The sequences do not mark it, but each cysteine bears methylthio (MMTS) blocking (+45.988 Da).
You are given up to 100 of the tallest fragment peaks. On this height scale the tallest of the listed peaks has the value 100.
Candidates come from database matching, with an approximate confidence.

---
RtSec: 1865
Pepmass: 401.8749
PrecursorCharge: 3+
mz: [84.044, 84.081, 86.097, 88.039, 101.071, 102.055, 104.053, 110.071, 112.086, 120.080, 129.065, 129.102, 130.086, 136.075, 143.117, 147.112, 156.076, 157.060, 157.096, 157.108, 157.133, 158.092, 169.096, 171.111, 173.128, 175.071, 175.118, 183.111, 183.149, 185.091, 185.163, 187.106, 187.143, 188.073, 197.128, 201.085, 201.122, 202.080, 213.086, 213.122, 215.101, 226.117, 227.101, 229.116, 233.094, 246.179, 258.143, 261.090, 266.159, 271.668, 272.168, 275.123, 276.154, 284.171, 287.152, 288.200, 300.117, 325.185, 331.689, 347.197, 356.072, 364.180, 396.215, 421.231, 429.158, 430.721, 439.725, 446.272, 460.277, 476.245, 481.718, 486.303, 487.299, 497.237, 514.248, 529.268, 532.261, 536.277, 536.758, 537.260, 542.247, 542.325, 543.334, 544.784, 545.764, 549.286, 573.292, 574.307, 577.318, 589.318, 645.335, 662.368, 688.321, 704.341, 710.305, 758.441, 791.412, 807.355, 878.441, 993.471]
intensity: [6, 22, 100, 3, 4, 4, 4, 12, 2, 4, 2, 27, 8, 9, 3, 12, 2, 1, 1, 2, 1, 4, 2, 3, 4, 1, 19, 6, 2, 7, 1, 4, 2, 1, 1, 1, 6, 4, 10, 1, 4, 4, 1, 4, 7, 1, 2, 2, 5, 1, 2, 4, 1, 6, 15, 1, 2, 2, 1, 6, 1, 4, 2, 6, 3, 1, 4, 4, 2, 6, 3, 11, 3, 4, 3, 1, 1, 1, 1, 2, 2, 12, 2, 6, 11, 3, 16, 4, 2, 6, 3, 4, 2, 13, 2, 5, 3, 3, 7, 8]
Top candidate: IPDSELQHHK, 99%
Chemical formula: C52H82N16O17
Calculated monoisotopic mass: 1202.6044 Da
Precursor mass error: -1.3 ppm
Bond coverage: 9 of 9
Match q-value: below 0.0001
Source protein: Lon protease homolog, mitochondrial (PIM1, P36775)
Taxon: Saccharomyces cerevisiae
Neutral mass: 1202.603 Da
Peaks accounted for: 147.112 = y1, 284.171 = y2, 421.231 = y3, 549.286 = y4, 662.368 = y5, 331.689 = y5++, 791.412 = y6, 878.441 = y7, 439.725 = y7++, 993.471 = y8, 497.237 = y8++, 545.764 = y9++, 364.180 = y9+++, 542.247 = b5, 129.102 = y1-H2O, 130.086 = y1-NH3, 266.159 = y2-H2O, 532.261 = y4-NH3, 430.721 = y7-H2O++, 536.758 = y9-H2O++, 183.149 = a2, 514.248 = a5, 300.117 = internal-PDS, 429.158 = internal-PDSE, 84.044 = immonium E-H2O, 84.081 = immonium K-NH3, 86.097 = immonium L/I, 88.039 = immonium D, 101.071 = immonium Q, 102.055 = immonium E, 110.071 = immonium H

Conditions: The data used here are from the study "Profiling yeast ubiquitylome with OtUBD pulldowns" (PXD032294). Organism of origin: Saccharomyces cerevisiae. The sample: material: whole cell lysate, affinity pulldown eluate; medium: YPD; time: mid-exponential phase. Digested with trypsin. Mass spectrometer: Q Exactive.